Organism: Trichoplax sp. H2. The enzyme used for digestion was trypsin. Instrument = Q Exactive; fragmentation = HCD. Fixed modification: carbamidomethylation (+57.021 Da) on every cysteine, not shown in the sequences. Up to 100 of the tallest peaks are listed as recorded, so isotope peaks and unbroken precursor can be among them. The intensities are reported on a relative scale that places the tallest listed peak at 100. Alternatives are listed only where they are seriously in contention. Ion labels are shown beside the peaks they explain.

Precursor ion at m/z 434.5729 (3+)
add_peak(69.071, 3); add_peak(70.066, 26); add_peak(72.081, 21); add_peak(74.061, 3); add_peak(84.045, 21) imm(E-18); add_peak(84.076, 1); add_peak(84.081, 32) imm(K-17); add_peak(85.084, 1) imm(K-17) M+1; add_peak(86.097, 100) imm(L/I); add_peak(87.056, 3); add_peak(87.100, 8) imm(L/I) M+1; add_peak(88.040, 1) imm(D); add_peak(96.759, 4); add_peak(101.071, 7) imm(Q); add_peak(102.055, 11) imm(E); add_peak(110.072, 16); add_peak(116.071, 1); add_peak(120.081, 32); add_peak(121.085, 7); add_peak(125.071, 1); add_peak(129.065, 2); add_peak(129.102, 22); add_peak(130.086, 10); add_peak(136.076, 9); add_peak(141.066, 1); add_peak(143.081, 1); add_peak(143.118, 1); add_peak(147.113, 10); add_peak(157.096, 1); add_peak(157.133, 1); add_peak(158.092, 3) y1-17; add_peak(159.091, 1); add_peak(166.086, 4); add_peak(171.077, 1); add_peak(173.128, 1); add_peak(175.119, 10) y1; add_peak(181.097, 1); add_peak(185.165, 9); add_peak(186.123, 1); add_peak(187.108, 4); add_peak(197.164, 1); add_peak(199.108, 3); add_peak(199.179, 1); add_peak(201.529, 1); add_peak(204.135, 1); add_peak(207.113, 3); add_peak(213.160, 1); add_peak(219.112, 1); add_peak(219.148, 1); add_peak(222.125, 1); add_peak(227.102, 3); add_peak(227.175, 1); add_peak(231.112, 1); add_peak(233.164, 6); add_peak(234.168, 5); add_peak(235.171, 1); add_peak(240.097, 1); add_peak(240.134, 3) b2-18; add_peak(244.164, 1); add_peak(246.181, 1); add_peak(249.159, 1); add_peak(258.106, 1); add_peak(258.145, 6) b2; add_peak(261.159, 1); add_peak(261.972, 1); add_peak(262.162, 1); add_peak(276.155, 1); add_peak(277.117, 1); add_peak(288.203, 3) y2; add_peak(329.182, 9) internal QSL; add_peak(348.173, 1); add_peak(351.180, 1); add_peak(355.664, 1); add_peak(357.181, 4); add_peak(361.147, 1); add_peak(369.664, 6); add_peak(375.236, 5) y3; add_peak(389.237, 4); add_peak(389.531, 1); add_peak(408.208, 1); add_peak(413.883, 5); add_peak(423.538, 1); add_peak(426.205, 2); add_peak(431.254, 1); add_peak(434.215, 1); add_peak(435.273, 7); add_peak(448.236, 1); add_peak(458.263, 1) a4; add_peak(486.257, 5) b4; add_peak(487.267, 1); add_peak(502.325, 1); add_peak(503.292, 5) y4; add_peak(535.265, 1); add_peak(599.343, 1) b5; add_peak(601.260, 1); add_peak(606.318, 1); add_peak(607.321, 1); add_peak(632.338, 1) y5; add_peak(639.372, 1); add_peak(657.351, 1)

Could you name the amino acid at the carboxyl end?
That is arginine (R).

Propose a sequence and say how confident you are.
{"KEDLIAEQSLR": "99%"}

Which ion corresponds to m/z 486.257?
m/z 486.257 is labelled b4, which refers to the first 4 residues (KEDL), charge 1+.

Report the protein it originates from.
W2 domain-containing protein (TRIADDRAFT_63688, B3RQ61, Trichoplax adhaerens), residues 306 to 316.

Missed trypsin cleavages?
After K1; 1 in total.